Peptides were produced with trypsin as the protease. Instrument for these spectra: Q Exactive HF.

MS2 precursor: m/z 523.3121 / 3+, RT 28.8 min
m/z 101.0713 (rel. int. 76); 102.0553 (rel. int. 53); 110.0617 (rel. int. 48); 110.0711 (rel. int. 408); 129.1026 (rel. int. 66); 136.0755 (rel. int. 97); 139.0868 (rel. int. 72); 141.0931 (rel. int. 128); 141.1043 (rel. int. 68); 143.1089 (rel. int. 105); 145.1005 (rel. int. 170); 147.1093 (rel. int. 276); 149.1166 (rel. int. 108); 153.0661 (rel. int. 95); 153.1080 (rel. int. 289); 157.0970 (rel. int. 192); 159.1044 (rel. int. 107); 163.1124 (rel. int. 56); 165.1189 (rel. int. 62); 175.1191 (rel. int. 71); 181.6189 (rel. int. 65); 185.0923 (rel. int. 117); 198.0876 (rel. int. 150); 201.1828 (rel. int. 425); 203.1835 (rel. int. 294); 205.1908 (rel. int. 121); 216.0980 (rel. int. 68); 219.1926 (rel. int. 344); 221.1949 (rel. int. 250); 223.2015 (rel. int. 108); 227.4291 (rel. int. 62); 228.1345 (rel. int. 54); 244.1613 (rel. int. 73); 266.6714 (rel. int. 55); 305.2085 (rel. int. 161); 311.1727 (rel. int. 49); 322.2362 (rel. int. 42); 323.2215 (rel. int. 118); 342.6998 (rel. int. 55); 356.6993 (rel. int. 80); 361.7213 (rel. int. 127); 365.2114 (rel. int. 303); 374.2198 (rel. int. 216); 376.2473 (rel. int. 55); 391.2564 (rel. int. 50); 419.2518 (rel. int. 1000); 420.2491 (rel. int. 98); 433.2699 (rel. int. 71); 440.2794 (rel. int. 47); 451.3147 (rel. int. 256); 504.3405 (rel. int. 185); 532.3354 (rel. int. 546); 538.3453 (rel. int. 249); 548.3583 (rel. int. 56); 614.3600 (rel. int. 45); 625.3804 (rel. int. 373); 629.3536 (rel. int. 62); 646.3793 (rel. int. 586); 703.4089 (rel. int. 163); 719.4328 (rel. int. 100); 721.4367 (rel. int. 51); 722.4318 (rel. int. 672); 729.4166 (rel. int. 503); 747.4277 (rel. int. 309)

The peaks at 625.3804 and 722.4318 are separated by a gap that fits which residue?
The gap equals 97.0514 and corresponds to proline (P), which has a residue mass of 97.0528.

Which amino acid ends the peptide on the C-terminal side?
Residue: lysine (K).

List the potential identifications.
(itraq8)-NLNTVPSSK(itraq8)
Chance of being right: 99%
Runners-up: none close

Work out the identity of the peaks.
157.10	internal PS-CO
185.09	internal PS
198.09	internal NT-H2O
216.10	internal NT
228.13	internal LN
305.21	tag ion
361.72	y4^2
391.26	a1
419.25	b1
451.31	y1
504.34	a2
532.34	b2
538.35	y2
625.38	y3
629.35	b3-NH3
646.38	b3
719.43	a4
722.43	y4
729.42	b4-H2O
747.43	b4